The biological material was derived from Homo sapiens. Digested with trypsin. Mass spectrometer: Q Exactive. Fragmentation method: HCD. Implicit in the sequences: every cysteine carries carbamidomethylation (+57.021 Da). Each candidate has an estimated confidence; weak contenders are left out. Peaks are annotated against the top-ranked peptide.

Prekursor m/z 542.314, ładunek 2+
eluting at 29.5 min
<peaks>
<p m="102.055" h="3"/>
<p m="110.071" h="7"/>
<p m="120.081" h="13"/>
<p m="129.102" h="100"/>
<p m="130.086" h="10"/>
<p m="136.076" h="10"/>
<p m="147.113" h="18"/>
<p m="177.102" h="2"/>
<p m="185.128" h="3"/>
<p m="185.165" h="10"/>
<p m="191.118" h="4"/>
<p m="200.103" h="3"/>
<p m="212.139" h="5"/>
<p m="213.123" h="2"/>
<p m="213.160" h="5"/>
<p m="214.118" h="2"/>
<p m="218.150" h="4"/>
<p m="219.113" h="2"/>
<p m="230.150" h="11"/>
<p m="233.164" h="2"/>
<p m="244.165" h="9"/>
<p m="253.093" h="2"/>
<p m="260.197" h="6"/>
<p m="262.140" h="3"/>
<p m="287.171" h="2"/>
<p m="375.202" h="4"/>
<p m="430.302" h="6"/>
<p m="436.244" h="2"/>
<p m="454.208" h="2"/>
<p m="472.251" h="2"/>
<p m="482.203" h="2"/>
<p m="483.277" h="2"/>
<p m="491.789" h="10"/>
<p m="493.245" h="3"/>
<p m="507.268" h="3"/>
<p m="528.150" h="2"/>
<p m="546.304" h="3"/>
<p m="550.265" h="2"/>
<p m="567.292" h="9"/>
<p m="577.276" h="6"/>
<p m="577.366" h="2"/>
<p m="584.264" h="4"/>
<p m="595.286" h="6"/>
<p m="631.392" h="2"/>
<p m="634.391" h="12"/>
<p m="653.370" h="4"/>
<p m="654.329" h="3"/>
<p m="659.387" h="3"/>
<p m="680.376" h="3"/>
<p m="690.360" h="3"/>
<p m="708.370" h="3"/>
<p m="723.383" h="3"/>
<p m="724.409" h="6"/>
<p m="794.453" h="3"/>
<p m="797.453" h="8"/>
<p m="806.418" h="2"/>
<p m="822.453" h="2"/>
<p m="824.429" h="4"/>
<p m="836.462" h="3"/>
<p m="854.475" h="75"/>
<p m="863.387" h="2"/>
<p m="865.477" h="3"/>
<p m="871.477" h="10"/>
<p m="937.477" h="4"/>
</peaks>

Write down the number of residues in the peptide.
Residues: 10.

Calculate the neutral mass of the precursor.
1082.613 Da, which is the difference m/z − 1.00728 multiplied by 2.

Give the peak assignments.
147.113: y1
260.197: y2
430.302: y4
577.366: y5
634.391: y6
797.453: y7
854.475: y8
491.789: y9 2+
230.150: b2
287.171: b3
654.329: b6
824.429: b8
129.102: y1-H2O
130.086: y1-NH3
483.277: y9-NH3 2+
212.139: b2-H2O
213.123: b2-NH3
806.418: b8-H2O
375.202: int. GFGL
120.081: imm(F)
136.076: imm(Y)

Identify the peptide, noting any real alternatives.
TKGYGFGLIK - 99%

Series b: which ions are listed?
b2, b3, b6 and b8.

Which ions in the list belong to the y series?
y1, y2, y4, y5, y6, y7, y8 and y9.